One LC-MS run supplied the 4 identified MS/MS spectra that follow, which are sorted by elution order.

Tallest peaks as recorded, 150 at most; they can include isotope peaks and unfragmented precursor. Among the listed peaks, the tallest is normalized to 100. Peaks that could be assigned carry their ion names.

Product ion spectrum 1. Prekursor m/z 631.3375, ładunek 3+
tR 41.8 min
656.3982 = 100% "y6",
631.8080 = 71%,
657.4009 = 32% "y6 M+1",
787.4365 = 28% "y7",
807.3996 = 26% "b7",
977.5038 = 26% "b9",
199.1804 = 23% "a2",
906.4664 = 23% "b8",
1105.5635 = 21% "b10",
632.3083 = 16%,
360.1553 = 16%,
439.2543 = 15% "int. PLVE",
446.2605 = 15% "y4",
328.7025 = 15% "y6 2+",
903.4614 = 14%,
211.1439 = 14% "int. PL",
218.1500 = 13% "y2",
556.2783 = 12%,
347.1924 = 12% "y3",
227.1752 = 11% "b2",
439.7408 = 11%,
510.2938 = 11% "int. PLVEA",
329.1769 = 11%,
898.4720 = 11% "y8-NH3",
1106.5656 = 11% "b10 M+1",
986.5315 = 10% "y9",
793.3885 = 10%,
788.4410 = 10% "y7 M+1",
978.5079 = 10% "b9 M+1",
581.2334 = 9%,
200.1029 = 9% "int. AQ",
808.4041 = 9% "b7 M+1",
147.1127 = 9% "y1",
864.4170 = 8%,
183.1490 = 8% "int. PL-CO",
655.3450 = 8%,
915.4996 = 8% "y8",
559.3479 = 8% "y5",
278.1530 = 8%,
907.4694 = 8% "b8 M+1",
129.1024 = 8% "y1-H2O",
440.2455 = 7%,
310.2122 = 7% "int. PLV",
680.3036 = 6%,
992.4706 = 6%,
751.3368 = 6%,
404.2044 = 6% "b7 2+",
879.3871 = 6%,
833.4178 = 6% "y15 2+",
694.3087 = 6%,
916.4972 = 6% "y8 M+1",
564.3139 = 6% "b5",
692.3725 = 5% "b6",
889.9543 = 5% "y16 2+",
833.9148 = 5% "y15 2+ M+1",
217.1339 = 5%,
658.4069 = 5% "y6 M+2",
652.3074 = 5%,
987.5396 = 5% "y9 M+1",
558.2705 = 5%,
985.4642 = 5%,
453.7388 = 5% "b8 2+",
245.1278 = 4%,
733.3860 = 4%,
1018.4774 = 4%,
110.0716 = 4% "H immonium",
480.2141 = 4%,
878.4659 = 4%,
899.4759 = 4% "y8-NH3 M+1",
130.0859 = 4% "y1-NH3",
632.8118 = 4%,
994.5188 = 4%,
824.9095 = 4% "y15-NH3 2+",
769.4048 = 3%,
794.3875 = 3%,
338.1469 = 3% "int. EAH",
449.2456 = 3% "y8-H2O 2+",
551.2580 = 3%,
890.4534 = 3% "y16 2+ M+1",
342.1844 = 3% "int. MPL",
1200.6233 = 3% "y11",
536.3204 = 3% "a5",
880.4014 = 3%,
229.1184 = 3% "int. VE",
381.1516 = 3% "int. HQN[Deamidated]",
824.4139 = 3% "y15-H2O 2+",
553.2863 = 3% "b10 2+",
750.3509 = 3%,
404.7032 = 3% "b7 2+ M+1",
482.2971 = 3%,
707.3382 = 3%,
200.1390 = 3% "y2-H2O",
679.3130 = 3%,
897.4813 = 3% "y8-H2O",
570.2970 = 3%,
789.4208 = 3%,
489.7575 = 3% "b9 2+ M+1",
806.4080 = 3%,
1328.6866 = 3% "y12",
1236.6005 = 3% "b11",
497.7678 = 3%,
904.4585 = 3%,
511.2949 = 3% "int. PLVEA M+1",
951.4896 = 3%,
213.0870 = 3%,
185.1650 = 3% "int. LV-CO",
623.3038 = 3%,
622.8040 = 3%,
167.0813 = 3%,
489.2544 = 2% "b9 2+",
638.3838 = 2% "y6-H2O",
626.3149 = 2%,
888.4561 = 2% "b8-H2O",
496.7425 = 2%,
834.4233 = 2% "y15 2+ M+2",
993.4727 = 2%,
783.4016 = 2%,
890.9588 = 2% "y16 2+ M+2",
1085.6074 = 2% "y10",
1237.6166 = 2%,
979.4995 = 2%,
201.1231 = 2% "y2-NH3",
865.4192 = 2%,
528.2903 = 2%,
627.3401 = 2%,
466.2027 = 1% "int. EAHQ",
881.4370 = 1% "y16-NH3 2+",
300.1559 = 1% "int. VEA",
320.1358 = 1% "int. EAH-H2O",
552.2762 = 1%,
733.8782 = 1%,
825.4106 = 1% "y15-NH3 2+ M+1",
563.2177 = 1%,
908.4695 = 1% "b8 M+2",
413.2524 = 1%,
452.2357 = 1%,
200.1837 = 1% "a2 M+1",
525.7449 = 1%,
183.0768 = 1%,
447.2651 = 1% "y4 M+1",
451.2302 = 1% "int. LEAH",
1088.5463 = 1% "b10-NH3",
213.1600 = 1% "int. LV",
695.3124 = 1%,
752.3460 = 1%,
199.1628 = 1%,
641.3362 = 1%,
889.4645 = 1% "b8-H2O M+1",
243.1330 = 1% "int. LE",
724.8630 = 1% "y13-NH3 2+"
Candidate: ILEAHQN[Deamidated]VAQMPLVEAK, probability 98%
Cleavages seen: 14 of 16

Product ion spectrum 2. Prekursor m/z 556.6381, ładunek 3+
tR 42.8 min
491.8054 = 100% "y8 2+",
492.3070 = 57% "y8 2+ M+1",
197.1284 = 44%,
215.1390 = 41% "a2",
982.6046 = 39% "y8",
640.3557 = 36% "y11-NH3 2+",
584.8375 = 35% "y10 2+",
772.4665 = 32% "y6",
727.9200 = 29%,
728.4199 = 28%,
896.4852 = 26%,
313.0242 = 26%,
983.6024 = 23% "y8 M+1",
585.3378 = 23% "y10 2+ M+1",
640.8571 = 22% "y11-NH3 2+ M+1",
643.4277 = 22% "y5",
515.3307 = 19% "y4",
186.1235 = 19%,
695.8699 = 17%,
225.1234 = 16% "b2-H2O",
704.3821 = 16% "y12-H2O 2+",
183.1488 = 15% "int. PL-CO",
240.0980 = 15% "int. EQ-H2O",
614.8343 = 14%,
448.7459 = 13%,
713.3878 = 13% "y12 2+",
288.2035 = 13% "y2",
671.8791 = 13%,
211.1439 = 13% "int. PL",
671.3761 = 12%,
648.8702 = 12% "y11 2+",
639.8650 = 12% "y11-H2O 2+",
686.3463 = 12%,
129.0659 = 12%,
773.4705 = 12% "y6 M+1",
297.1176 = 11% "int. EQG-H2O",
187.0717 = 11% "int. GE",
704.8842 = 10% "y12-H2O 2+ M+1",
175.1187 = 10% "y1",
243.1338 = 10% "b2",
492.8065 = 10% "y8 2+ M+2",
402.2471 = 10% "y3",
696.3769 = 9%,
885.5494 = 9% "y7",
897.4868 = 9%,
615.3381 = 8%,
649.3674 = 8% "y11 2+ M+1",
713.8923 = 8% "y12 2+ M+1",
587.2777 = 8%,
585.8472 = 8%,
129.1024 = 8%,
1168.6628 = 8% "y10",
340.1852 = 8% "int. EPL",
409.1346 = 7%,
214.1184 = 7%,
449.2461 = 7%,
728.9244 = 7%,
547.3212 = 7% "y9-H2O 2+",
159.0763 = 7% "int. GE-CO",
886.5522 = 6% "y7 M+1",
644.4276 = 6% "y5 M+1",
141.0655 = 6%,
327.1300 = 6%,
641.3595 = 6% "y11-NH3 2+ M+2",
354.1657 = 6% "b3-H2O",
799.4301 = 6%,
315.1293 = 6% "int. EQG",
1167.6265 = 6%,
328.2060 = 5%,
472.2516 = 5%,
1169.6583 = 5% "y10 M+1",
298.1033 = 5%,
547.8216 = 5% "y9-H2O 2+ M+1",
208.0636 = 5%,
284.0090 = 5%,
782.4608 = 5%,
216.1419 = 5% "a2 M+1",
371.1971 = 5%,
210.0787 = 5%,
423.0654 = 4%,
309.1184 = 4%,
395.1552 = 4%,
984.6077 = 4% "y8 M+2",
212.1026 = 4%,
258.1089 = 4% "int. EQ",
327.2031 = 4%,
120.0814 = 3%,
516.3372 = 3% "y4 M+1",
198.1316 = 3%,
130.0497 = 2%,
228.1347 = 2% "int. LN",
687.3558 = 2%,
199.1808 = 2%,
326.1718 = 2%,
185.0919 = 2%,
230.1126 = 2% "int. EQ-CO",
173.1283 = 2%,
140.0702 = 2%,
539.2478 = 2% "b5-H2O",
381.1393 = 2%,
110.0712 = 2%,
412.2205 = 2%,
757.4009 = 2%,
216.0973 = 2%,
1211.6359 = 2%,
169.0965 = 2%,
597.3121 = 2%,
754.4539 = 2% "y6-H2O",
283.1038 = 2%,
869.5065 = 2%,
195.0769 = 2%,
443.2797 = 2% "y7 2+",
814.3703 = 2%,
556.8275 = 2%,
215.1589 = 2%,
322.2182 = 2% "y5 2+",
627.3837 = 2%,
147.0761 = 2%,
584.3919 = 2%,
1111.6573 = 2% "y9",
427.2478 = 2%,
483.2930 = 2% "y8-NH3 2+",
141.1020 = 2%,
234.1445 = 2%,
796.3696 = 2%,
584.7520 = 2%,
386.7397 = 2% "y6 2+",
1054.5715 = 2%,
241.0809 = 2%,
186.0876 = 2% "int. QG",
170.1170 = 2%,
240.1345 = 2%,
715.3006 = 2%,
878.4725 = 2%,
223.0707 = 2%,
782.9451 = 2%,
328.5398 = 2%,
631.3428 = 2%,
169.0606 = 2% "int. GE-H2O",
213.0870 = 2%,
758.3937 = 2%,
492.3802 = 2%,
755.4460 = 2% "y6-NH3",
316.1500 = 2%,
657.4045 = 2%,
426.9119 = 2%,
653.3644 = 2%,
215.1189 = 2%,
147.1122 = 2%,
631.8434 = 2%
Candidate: ELEQGEPLEKLNLR, probability 99%
Cleavages seen: 12 of 13

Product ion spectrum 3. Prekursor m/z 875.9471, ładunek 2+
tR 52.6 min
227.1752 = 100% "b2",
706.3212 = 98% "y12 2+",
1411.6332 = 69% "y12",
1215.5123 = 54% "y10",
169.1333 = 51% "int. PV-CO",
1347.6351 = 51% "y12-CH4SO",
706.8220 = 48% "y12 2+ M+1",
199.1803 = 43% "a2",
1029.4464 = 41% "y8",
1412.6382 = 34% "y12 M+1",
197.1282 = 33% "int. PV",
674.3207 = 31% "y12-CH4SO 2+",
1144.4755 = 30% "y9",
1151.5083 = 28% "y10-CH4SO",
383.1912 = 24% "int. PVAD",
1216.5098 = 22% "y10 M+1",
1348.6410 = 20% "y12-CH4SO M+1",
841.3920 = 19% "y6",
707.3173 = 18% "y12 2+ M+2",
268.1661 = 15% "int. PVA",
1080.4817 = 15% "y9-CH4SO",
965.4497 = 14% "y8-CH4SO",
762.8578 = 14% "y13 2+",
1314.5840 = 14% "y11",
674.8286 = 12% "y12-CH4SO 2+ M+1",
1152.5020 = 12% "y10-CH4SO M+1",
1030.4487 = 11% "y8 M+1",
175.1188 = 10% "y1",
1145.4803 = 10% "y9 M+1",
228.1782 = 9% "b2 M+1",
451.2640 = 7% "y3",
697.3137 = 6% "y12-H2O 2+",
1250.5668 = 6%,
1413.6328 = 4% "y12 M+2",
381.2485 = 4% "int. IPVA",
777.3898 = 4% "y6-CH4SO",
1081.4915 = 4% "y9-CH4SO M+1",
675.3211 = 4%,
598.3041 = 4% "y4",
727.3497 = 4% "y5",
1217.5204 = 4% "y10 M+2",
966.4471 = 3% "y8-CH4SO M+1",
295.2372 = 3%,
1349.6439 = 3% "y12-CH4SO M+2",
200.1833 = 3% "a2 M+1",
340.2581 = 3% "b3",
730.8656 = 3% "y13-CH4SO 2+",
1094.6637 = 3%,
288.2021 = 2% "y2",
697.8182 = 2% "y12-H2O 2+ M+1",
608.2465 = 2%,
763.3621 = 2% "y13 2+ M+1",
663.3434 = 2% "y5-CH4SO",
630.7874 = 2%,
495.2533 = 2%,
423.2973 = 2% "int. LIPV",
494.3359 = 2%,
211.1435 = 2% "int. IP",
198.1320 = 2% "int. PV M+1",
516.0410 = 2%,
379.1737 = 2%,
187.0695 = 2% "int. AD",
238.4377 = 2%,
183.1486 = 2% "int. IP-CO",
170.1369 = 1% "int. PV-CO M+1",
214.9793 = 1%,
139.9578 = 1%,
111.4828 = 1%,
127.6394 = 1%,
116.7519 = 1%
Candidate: LLIPVADGMNEM[Oxidation]YLR, probability 99%
Cleavages seen: 12 of 14

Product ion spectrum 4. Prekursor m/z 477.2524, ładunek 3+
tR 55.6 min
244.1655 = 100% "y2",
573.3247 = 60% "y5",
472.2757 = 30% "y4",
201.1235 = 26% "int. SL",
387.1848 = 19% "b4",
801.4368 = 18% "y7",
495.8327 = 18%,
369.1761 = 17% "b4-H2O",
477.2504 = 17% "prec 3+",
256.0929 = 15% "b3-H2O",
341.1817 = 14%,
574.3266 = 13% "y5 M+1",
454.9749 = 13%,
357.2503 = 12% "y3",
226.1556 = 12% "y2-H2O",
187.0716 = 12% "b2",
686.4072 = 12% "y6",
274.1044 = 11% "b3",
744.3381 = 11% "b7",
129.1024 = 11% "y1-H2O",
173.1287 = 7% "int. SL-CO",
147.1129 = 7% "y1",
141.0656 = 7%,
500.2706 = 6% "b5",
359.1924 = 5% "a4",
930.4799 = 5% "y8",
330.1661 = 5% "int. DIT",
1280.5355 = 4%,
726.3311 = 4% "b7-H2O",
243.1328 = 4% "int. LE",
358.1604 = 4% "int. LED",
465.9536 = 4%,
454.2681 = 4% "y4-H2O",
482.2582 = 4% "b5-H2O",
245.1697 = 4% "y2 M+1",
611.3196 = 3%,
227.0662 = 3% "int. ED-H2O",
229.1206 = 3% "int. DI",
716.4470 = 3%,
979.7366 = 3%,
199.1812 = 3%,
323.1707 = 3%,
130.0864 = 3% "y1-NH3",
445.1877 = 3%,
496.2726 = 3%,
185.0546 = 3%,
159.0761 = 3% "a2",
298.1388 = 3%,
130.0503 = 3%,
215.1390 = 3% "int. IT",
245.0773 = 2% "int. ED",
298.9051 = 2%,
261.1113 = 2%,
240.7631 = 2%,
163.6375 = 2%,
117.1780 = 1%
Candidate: ADSLLEDITDIPK, probability 99%
Cleavages seen: 11 of 12

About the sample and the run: The sample comes from Homo sapiens. The peptides come from proteins digested with trypsin. Frag. method: HCD.